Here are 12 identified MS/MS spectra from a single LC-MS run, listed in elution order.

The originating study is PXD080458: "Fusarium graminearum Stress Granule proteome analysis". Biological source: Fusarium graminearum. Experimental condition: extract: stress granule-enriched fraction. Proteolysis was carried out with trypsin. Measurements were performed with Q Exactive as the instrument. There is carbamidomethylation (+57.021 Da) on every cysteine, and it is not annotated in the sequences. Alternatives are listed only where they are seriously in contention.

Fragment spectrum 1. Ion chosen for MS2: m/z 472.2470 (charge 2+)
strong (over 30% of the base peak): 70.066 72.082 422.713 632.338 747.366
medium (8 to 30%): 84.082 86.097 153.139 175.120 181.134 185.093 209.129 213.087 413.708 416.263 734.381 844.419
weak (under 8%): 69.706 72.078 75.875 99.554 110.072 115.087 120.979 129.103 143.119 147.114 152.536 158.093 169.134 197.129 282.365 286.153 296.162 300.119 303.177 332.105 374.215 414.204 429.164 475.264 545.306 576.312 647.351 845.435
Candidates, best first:
1. VPDSEIQR - secure, 99%
Elemental formula: C39H66N12O15 | Precursor error: +2.5 ppm | Backbone bonds with an ion: 7 of 7 | Observed mass: 942.479 Da
Identified fragments: 175.12: y1, 303.18: y2, 416.26: y3, 545.31: y4, 632.34: y5, 747.37: y6, 844.42: y7, 422.71: y7++, 197.13: b2, 158.09: y1-NH3, 286.15: y2-NH3, 413.71: y7-H2O++, 414.20: y7-NH3++, 169.13: a2, 185.09: internal PD-CO, 213.09: internal PD, 300.12: internal PDS, 429.16: internal PDSE, 70.07: imm P, 72.08: imm V, 86.10: imm L/I

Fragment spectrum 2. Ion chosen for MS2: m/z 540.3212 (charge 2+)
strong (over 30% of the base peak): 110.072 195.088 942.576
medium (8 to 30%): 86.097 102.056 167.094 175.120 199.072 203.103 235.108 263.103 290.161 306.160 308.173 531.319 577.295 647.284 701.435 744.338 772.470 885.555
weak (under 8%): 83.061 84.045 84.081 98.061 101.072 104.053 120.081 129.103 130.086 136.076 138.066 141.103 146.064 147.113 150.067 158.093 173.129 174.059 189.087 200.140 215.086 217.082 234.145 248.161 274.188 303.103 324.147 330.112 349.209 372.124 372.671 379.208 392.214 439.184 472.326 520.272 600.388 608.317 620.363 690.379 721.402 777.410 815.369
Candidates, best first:
1. HGLATQLLAR - secure, 99%
Elemental formula: C47H82N16O13 | Precursor error: +2.9 ppm | Backbone bonds with an ion: 8 of 9 | Observed mass: 1078.628 Da
Identified fragments: 175.12: y1, 472.33: y4, 600.39: y5, 701.44: y6, 772.47: y7, 885.56: y8, 942.58: y9, 195.09: b2, 308.17: b3, 379.21: b4, 608.32: b6, 721.40: b7, 158.09: y1-NH3, 290.16: b3-H2O, 167.09: a2, 531.32: prec-H2O++, 84.05: imm Q-NH3, 86.10: imm L/I, 101.07: imm Q, 110.07: imm H

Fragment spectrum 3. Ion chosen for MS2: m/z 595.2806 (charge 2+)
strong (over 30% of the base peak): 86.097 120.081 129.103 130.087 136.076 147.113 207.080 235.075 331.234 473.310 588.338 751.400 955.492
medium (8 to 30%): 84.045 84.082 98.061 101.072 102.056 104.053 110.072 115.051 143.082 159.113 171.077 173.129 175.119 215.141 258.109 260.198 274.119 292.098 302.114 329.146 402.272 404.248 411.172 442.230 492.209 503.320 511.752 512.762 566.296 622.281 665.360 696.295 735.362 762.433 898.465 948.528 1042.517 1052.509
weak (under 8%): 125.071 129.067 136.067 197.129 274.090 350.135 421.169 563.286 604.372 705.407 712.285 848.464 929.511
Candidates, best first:
1. M[+15.9949]SGFYDAAALK - secure, 99%
Elemental formula: C53H80N12O17S | Precursor error: -1.6 ppm | Backbone bonds with an ion: 10 of 10 | Observed mass: 1188.547 Da
Identified fragments: 147.11: y1, 260.20: y2, 331.23: y3, 402.27: y4, 473.31: y5, 588.34: y6, 751.40: y7, 898.47: y8, 955.49: y9, 1042.52: y10, 235.08: b2, 292.10: b3, 129.10: y1-H2O, 130.09: y1-NH3, 512.76: y10-H2O++, 171.08: b2-CH4SO, 274.09: b3-H2O, 207.08: a2, 563.29: prec-CH4SO++, 143.08: internal AA, 258.11: internal DAA, 329.15: internal DAAA, 350.14: internal YDA, 421.17: internal YDAA, 84.08: imm K-NH3, 86.10: imm L/I, 104.05: imm M, 120.08: imm F, 136.08: imm Y

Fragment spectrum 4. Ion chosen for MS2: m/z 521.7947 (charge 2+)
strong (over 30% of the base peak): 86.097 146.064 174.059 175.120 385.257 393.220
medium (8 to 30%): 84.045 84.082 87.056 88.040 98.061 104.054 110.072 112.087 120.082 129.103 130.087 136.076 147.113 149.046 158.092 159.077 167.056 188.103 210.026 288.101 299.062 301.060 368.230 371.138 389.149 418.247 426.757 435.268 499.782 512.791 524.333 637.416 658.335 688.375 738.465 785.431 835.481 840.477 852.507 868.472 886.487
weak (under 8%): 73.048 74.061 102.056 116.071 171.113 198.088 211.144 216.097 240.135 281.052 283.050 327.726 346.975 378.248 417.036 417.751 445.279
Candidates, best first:
1. [+42.0106]-MNTLRPLR - secure, 99%
Elemental formula: C44H79N15O12S | Precursor error: -0.5 ppm | Backbone bonds with an ion: 5 of 7 | Observed mass: 1041.575 Da
Identified fragments: 175.12: y1, 385.26: y3, 327.73: y5++, 378.25: y6++, 435.27: y7++, 174.06: b1, 288.10: b2, 389.15: b3, 658.34: b5, 868.47: b7, 158.09: y1-NH3, 368.23: y3-NH3, 524.33: y4-NH3, 637.42: y5-NH3, 738.47: y6-NH3, 852.51: y7-NH3, 426.76: y7-NH3++, 371.14: b3-H2O, 146.06: a1, 840.48: a7, 512.79: prec-H2O++, 188.10: internal NT-CO, 198.09: internal NT-H2O, 211.14: internal PL, 216.10: internal NT, 74.06: imm T, 86.10: imm L/I, 87.06: imm N, 104.05: imm M, 112.09: imm R-NH3

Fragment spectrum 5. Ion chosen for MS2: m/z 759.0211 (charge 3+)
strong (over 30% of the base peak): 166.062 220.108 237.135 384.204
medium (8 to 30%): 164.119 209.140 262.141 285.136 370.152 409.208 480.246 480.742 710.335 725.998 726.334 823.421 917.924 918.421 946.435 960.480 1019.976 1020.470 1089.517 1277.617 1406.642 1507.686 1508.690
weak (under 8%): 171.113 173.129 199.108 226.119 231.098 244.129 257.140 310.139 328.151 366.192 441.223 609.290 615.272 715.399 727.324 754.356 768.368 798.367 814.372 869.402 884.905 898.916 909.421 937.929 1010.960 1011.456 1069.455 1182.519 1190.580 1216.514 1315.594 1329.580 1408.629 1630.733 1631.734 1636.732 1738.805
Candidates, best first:
1. VHFGPTETESTEHLTEAFDK - secure, 99%
Elemental formula: C100H147N25O36 | Precursor error: -1.1 ppm | Backbone bonds with an ion: 17 of 19 | Observed mass: 2274.041 Da
Identified fragments: 262.14: y2, 409.21: y3, 480.25: y4, 609.29: y5, 710.34: y6, 823.42: y7, 960.48: y8, 480.74: y8++, 1089.52: y9, 1190.58: y10, 1277.62: y11, 1406.64: y12, 1507.69: y13, 754.36: y13++, 1636.73: y14, 917.92: y16++, 946.44: y17++, 1019.98: y18++, 726.00: y19+++, 237.14: b2, 384.20: b3, 441.22: b4, 768.37: b7, 869.40: b8, 1315.59: b12, 244.13: y2-H2O, 909.42: y16-NH3++, 937.93: y17-NH3++, 1010.96: y18-H2O++, 1011.46: y18-NH3++, 366.19: b3-H2O, 209.14: a2, 171.11: internal PT-CO, 199.11: internal PT, 231.10: internal TE, 257.14: internal HF-CO, 285.14: internal HF, 310.14: internal PTE-H2O, 328.15: internal PTE, 726.33: y19+++ M+1, 918.42: y16++ M+1, 1020.47: y18++ M+1, 1508.69: y13 M+1

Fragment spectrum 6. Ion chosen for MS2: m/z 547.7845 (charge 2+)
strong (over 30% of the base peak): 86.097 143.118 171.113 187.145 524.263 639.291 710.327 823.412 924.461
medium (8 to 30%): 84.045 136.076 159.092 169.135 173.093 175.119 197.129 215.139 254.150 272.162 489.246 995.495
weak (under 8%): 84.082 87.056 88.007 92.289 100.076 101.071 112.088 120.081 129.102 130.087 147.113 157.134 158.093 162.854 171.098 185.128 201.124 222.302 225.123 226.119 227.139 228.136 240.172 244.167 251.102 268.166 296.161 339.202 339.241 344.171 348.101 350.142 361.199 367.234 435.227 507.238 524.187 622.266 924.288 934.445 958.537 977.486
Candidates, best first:
1. VATLADYWR - secure, 99%
Elemental formula: C51H75N13O14 | Precursor error: -1.1 ppm | Backbone bonds with an ion: 8 of 8 | Observed mass: 1093.554 Da
Identified fragments: 175.12: y1, 361.20: y2, 524.26: y3, 639.29: y4, 710.33: y5, 823.41: y6, 924.46: y7, 995.50: y8, 171.11: b2, 272.16: b3, 158.09: y1-NH3, 344.17: y2-NH3, 507.24: y3-NH3, 622.27: y4-NH3, 977.49: y8-H2O, 489.25: y8-H2O++, 254.15: b3-H2O, 367.23: b4-H2O, 143.12: a2, 244.17: a3, 157.13: internal LA-CO, 173.09: internal AT, 185.13: internal LA, 187.15: internal TL-CO, 197.13: internal TL-H2O, 215.14: internal TL, 86.10: imm L/I, 112.09: imm R-NH3, 136.08: imm Y, 159.09: imm W

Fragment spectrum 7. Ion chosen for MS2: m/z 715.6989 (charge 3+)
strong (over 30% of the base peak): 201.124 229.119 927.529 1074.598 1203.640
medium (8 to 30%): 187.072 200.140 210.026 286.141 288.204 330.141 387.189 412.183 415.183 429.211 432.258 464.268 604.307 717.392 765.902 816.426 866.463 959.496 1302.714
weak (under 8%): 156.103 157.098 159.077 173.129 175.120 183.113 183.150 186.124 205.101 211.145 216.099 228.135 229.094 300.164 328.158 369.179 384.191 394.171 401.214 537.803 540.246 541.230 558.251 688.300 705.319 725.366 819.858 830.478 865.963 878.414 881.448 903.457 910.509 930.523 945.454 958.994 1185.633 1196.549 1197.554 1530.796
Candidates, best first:
1. DIGEVTGGNVEFPIIGDKER - secure, 99%
Elemental formula: C93H149N25O33 | Precursor error: -0.0 ppm | Backbone bonds with an ion: 14 of 19 | Observed mass: 2144.075 Da
Identified fragments: 175.12: y1, 432.26: y3, 604.31: y5, 717.39: y6, 830.48: y7, 927.53: y8, 464.27: y8++, 1074.60: y9, 537.80: y9++, 1203.64: y10, 1302.71: y11, 1530.80: y14, 765.90: y14++, 816.43: y15++, 865.96: y16++, 958.99: y18++, 229.12: b2, 286.14: b3, 415.18: b4, 910.51: y8-NH3, 1185.63: y10-H2O, 201.12: a2, 387.19: a4, 159.08: internal TG, 183.15: internal PI-CO, 187.07: internal GE, 211.15: internal PI, 216.10: internal TGG, 229.09: internal GGN, 330.14: internal TGGN, 866.46: y16++ M+1, 959.50: y18++ M+1

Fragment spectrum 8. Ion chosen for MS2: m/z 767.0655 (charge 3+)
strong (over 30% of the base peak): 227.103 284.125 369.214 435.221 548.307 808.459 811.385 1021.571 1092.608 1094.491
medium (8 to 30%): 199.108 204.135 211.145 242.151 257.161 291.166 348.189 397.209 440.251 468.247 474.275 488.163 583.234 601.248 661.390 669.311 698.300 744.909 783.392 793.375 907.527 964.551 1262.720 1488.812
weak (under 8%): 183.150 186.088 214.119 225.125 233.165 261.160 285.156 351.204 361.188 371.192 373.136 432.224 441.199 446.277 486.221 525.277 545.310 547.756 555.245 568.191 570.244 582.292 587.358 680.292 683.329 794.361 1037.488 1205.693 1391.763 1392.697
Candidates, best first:
1. IQEDDPLPEGIAGGVFIISGSGK - secure, 99%
Elemental formula: C102H163N25O35 | Precursor error: +0.1 ppm | Backbone bonds with an ion: 20 of 22 | Observed mass: 2298.175 Da
Identified fragments: 204.14: y2, 291.17: y3, 348.19: y4, 435.22: y5, 548.31: y6, 661.39: y7, 808.46: y8, 907.53: y9, 964.55: y10, 1021.57: y11, 1092.61: y12, 1205.69: y13, 1262.72: y14, 1391.76: y15, 1488.81: y16, 744.91: y16++, 242.15: b2, 371.19: b3, 486.22: b4, 601.25: b5, 698.30: b6, 811.39: b7, 1037.49: b9, 225.13: b2-NH3, 583.23: b5-H2O, 680.29: b6-H2O, 793.38: b7-H2O, 794.36: b7-NH3, 783.39: a7, 183.15: internal PL-CO, 186.09: internal AGG, 199.11: internal PE-CO, 211.15: internal PL, 214.12: internal GGV, 227.10: internal PE, 233.17: internal FI-CO, 261.16: internal FI, 284.13: internal PEG, 285.16: internal AGGV, 361.19: internal GGVF, 373.14: internal QED, 397.21: internal LPEG, 441.20: internal DDPL, 468.25: internal PEGIA, 488.16: internal QEDD

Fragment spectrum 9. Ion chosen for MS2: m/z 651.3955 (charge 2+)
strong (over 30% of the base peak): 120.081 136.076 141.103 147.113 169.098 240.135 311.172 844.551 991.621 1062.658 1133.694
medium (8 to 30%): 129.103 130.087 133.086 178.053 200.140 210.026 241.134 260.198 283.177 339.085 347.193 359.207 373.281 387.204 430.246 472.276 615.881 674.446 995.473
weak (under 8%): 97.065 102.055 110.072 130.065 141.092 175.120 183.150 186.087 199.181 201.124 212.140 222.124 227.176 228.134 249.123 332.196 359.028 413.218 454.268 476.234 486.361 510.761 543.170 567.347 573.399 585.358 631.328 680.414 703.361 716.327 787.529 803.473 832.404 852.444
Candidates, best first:
1. APAAFGLTSLLLK - secure, 99%
Elemental formula: C62H104N14O16 | Precursor error: +0.7 ppm | Backbone bonds with an ion: 12 of 12 | Observed mass: 1300.776 Da
Identified fragments: 147.11: y1, 260.20: y2, 373.28: y3, 486.36: y4, 573.40: y5, 674.45: y6, 787.53: y7, 844.55: y8, 991.62: y9, 1062.66: y10, 1133.69: y11, 567.35: y11++, 615.88: y12++, 169.10: b2, 240.14: b3, 311.17: b4, 129.10: y1-H2O, 130.09: y1-NH3, 222.12: b3-H2O, 141.10: a2, 212.14: a3, 283.18: a4, 199.18: internal LL-CO, 201.12: internal SL, 227.18: internal LL, 387.20: internal PAAF, 120.08: imm F
Likely also present: ANESALFLLYENLEAEK/3 at m/z 652.00, with 186.09: b2, 347.19: y3, 476.23: y4, 703.36: y6, 832.40: y7, 995.47: y8

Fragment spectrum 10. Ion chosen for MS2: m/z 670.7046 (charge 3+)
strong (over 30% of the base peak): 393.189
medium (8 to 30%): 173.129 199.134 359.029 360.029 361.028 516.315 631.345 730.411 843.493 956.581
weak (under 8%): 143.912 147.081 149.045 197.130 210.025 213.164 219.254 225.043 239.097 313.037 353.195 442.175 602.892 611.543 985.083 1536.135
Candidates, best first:
1. SLMGNIQNPVLIVDELVR - probable, 90%
Elemental formula: C88H152N24O27S | Precursor error: -3.0 ppm | Backbone bonds with an ion: 5 of 17 | Observed mass: 2009.092 Da
Identified fragments: 516.32: y4, 631.35: y5, 730.41: y6, 843.49: y7, 956.58: y8, 173.13: a2

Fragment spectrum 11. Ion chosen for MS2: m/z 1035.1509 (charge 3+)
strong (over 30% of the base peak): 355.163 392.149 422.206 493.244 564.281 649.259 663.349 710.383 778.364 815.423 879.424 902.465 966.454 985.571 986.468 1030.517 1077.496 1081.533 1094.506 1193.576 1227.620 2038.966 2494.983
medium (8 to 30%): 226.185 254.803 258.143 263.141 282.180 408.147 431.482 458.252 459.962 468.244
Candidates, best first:
1. ISVADLEEEIQEFEDYVQSTDVAAM[+15.9949]QK - probable, 90%
Elemental formula: C133H207N31O52S | Precursor error: +2.6 ppm | Backbone bonds with an ion: 10 of 26 | Observed mass: 3102.431 Da
Identified fragments: 422.21: y3, 493.24: y4, 564.28: y5, 663.35: y6, 879.42: y8, 966.45: y9, 1094.51: y10, 1193.58: y11, 986.47: b9, 1227.62: b11, 258.14: y2-NH3, 815.42: y8-CH4SO, 1030.52: y10-CH4SO, 1077.50: y10-NH3, 282.18: b3-H2O, 468.24: b5-H2O, 1081.53: b10-H2O

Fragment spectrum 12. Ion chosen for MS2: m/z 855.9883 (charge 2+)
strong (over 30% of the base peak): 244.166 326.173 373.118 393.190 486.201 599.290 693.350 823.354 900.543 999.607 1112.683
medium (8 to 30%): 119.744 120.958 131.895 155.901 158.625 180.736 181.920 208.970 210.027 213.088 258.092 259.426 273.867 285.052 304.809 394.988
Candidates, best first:
1. CPDLLIVSILETLPK - secure, 99%
Elemental formula: C78H135N17O23S | Precursor error: -1.0 ppm | Backbone bonds with an ion: 7 of 14 | Observed mass: 1709.962 Da
Identified fragments: 244.17: y2, 900.54: y8, 999.61: y9, 1112.68: y10, 258.09: b2, 373.12: b3, 486.20: b4, 599.29: b5, 213.09: internal PD, 326.17: internal PDL